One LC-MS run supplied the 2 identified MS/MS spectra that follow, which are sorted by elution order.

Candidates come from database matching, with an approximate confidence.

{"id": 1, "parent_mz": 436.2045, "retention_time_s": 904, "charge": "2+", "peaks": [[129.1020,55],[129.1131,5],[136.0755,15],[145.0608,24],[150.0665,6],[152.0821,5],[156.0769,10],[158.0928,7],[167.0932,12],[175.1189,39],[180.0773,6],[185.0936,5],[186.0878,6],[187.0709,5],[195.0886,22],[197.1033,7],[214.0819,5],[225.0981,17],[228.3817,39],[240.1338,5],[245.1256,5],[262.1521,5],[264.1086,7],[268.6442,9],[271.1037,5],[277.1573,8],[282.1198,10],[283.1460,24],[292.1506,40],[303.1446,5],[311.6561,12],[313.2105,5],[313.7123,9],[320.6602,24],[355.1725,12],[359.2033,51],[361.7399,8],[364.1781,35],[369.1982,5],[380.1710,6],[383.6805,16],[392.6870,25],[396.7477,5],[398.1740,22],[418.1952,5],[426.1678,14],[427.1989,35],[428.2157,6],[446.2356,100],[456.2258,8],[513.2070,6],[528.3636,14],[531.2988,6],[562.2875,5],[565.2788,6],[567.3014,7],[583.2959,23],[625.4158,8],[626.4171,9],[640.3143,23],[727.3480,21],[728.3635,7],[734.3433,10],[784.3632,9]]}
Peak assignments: y1 at 175.1189, y2 at 262.1521, y3 at 359.2033, y4 at 446.2356, y5 at 583.2959, y5 2+ at 292.1506, y6 at 640.3143, y6 2+ at 320.6602, y7 at 727.3480, y7 2+ at 364.1781, y8 at 784.3632, y8 2+ at 392.6870, b2 at 145.0608, b5 at 426.1678, b6 at 513.2070, y1-NH3 at 158.0928, y2-NH3 at 245.1256, y5-H2O at 565.2788, y5-H2O 2+ at 283.1460, y6-H2O 2+ at 311.6561, y7-H2O 2+ at 355.1725, y8-H2O 2+ at 383.6805, b3-H2O at 214.0819, b4-H2O at 271.1037, prec-H2O 2+ at 427.1989, int GH-CO at 167.0932, int SP at 185.0936, int GH at 195.0886, int HS-CO at 197.1033, int HS at 225.0981, int SGH-H2O at 264.1086, int SGH at 282.1198, Imm-R at 129.1131
Best hit: SGSGHSPSR - very strong, 99%

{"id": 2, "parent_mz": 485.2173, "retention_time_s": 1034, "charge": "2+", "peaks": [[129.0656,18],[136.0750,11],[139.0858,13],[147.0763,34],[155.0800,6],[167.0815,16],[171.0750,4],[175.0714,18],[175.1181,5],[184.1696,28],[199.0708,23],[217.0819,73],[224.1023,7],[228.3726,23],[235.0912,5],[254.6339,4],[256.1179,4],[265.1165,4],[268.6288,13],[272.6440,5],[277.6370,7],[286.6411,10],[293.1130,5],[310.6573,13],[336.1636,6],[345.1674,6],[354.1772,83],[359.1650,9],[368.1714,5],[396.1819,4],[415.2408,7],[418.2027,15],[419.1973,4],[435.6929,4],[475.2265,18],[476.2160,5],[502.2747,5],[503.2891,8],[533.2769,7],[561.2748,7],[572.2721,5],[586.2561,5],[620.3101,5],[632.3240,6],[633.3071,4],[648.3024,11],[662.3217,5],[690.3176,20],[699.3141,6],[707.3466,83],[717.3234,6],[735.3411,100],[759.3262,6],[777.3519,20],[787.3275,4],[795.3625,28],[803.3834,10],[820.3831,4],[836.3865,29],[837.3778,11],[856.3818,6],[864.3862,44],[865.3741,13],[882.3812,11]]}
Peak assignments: y2 at 235.0912, y7 at 795.3625, y8 at 882.3812, b2 at 175.0714, b4 at 418.2027, b5 at 475.2265, b6 at 572.2721, b6 2+ at 286.6411, b7 at 735.3411, b7 2+ at 368.1714, b8 at 864.3862, y2-H2O at 217.0819, y6-H2O at 690.3176, y7-H2O at 777.3519, y8-NH3 at 865.3741, b6-H2O 2+ at 277.6370, b7-H2O at 717.3234, b7-H2O 2+ at 359.1650, a2 at 147.0763, a7 at 707.3466, a8 at 836.3865, prec-H2O 2+ at 476.2160, int GP at 155.0800, int YE-CO at 265.1165, int YE at 293.1130, Imm-Y at 136.0750
Best hit: SSSRGPYES - very strong, 99%

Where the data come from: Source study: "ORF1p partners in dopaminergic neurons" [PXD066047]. The study's record names Homo sapiens and Mus musculus. Lysates of differentiated neurons immunoprecipitated with antibody-coupled magnetic beads (ORF1p or IgG), on-bead trypsin/LysC digestion, C18 StageTip cleanup; nanoLC C18 50 cm, Orbitrap Exploris 480, DDA (LUHMES) or DIA (MN9D). Conditions of this sample: material: differentiated dopaminergic neurons. The proteins were cleaved with trypsin. Fragmentation by HCD; spectra measured on Orbitrap Exploris 480.